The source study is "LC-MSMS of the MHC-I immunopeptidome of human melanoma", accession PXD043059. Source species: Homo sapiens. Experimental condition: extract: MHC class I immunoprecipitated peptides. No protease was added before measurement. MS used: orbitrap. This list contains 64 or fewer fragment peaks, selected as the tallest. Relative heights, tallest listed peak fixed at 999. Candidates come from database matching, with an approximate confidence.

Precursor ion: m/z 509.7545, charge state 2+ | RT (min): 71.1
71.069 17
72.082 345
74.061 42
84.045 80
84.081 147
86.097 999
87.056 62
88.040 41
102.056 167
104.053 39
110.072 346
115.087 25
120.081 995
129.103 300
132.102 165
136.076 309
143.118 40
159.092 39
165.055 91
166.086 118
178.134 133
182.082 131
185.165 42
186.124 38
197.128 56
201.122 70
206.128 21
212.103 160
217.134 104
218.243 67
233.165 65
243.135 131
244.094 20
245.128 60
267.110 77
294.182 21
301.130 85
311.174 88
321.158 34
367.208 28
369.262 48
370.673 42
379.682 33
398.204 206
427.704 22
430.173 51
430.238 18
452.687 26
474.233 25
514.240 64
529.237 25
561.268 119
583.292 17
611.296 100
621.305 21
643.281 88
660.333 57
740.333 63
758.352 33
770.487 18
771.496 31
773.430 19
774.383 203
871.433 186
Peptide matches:
- FPNVYHEL, secure
Modified residues: none
Elemental formula: C49H67N11O13
Monoisotopic mass: 1017.4920 Da
Mass error: +2.4 ppm
From protein: Lysophospholipase-like protein 1 (LYPLAL1, Q5VWZ2)
Position in protein: 206-213
Taxon: Homo sapiens
Peak assignments:
| m/z | ion |
|---|---|
| 72.082 | immonium V |
| 84.045 | immonium E-H2O |
| 86.097 | immonium L/I |
| 87.056 | immonium N |
| 102.056 | immonium E |
| 110.072 | immonium H |
| 120.081 | immonium F |
| 132.102 | y1 |
| 136.076 | immonium Y |
| 212.103 | internal PN |
| 217.134 | a2 |
| 243.135 | y2-H2O |
| 245.128 | b2 |
| 267.110 | internal HE |
| 301.130 | internal YH |
| 311.174 | internal PNV |
| 379.682 | b6++ |
| 398.204 | y3 |
| 427.704 | y7-NH3++ |
| 430.173 | internal YHE |
| 474.233 | internal PNVY |
| 514.240 | internal NVYH |
| 561.268 | y4 |
| 611.296 | internal PNVYH |
| 621.305 | b5 |
| 660.333 | y5 |
| 740.333 | internal PNVYHE |
| 758.352 | b6 |
| 774.383 | y6 |
| 871.433 | y7 |